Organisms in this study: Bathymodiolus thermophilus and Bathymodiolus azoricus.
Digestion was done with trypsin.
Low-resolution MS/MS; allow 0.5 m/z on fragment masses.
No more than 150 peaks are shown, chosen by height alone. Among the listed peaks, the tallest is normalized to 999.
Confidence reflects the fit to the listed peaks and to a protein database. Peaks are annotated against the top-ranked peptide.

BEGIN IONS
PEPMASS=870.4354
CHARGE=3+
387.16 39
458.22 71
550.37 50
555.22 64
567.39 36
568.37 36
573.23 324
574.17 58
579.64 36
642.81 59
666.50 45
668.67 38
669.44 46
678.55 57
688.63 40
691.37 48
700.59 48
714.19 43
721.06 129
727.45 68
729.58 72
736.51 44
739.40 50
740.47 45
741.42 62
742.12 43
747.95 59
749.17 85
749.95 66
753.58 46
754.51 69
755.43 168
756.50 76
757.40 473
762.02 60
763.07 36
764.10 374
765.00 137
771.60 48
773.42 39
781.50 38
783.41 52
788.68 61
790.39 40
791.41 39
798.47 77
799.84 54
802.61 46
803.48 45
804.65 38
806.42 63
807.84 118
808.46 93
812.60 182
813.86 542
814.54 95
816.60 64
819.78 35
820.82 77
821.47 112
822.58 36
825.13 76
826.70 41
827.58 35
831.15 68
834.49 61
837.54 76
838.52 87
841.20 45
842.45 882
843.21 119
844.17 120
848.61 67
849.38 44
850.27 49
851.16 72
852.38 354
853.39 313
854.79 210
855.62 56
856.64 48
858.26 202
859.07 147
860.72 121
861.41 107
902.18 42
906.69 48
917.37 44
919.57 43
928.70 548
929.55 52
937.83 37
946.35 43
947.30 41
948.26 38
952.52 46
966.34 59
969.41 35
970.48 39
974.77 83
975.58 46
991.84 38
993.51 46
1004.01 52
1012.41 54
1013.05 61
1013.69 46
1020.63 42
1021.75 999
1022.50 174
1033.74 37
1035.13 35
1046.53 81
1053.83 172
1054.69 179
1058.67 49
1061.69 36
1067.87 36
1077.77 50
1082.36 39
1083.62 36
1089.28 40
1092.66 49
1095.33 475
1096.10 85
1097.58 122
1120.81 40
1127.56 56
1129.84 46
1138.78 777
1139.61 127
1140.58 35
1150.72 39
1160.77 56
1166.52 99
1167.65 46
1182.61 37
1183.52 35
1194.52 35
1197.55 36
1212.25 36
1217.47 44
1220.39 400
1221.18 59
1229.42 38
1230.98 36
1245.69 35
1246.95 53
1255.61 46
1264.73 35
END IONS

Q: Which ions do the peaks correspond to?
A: 812.60: y7 | 721.06: y15++ | 764.10: y16++ | 928.70: y19++ | 1021.75: y20++ | 1095.33: y21++ | 1138.78: y22++ | 1220.39: y23++ | 813.86: y23+++ | 568.37: b5 | 969.41: b8 | 1166.52: b23-H2O++

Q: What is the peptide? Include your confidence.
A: VAYSFWNTLSGVGAGADTTDKHALK - 99%

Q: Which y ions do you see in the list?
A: y7, y15, y16, y19, y20, y21, y22 and y23.

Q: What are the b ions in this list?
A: b5 and b8.

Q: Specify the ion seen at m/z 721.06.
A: Assignment for m/z 721.06: y15++, i.e. the last 15 residues (GVGAGADTTDKHALK), charge 2+.

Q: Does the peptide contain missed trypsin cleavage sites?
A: Missed after K21; count 1.